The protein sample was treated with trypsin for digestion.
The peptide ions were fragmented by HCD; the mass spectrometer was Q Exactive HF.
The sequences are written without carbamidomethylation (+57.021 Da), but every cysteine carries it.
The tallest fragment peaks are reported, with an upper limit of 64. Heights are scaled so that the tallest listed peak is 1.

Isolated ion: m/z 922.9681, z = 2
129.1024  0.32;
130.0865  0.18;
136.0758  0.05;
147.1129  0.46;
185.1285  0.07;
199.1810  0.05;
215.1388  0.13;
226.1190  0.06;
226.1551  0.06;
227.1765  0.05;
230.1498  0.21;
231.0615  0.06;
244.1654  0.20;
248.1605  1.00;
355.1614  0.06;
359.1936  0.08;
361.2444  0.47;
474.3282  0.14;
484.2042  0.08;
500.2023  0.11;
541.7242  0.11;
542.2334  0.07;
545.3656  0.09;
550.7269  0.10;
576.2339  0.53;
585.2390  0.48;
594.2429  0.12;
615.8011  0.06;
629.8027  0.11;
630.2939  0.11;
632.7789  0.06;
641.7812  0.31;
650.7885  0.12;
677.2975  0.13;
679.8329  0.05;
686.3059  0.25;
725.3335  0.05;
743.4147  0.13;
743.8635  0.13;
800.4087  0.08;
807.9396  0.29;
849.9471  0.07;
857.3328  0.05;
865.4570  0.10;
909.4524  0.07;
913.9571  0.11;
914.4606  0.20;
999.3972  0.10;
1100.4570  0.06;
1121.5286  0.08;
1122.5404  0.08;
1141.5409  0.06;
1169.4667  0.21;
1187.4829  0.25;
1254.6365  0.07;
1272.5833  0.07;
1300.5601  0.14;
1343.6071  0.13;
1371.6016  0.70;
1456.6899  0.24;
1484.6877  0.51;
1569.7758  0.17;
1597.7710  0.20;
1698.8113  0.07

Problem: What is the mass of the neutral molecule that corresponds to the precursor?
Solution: 1843.922 Da [(m/z − 1.00728) × 2].

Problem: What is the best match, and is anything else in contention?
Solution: DDEPERDAATSLAIITK
Chance of being right: 99%

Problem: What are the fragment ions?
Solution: 147.11 is y1, 248.16 is y2, 361.24 is y3, 474.33 is y4, 545.37 is y5, 743.41 is y14(2+), 807.94 is y15(2+), 865.46 is y16(2+), 231.06 is b2, 857.33 is b7, 999.40 is b9, 500.20 is b9(2+), 1100.46 is b10, 550.73 is b10(2+), 1187.48 is b11, 594.24 is b11(2+), 1300.56 is b12, 650.79 is b12(2+), 1371.60 is b13, 686.31 is b13(2+), 1484.69 is b14, 1597.77 is b15, 1698.81 is b16, 129.10 is y1-H2O, 130.09 is y1-NH3, 230.15 is y2-H2O, 541.72 is b10-H2O(2+), 1169.47 is b11-H2O, 585.24 is b11-H2O(2+), 641.78 is b12-H2O(2+), 677.30 is b13-H2O(2+), 1343.61 is a13, 1456.69 is a14, 1569.78 is a15, 913.96 is precursor-H2O(2+), 914.46 is precursor-NH3(2+), 185.13 is int. LA, 199.18 is int. II-CO, 215.14 is int. IT, 227.18 is int. II

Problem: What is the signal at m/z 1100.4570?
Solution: That's b10 at m/z 1100.4570, in other words the first 10 residues (DDEPERDAAT), charge 1+.

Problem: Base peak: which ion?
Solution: m/z 248.1605 is identified as y2, representing the last 2 residues (TK), charge 1+.